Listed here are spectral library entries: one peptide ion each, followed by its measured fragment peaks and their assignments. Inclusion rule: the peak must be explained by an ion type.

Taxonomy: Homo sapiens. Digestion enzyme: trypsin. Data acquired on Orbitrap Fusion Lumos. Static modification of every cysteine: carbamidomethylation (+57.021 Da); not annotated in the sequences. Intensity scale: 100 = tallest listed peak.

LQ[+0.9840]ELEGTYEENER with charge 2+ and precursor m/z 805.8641
(136.076 5%) <imm Y>; (175.119 12%) <y1>; (215.139 43%) <a2>; (225.123 10%) <b2-H2O>; (243.134 65%) <b2>; (259.092 11%) <int. Q[+0.9840]E>; (304.162 6%) <y2>; (354.166 13%) <b3-H2O>;
(372.176 51%) <b3>; (418.204 9%) <y3>; (457.265 6%) <a4>; (485.260 10%) <b4>; (501.219 5%) <int. Q[+0.9840]ELE>; (547.247 11%) <y4>; (658.281 3%) <y5-H2O>; (676.290 18%) <y5>;
(839.352 31%) <y6>; (940.398 20%) <y7>; (979.411 9%) <y8-H2O>; (997.422 100%) <y8>; (1108.453 13%) <y9-H2O>; (1126.464 68%) <y9>; (1221.537 3%) <y10-H2O>; (1239.547 30%) <y10>;
(1350.583 5%) <y11-H2O>; (1351.571 7%) <y11-NH3>; (1368.590 25%) <y11>
Confidence: 95%

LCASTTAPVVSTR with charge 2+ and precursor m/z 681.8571
(133.043 8%) <imm C(cam)>; (175.119 10%) <y1>; (204.080 4%) <int. CA-CO>; (232.075 8%) <int. CA>; (246.127 13%) <a2>; (274.122 48%) <b2>; (319.107 5%) <int. CAS>; (345.159 20%) <b3>;
(363.198 11%) <y3>; (462.267 5%) <y4>; (658.388 65%) <y6>; (729.425 32%) <y7>; (830.473 48%) <y8>; (931.521 37%) <y9>; (1018.553 62%) <y10>; (1071.585 5%) <y11-H2O>;
(1089.589 100%) <y11>
Confidence: 99%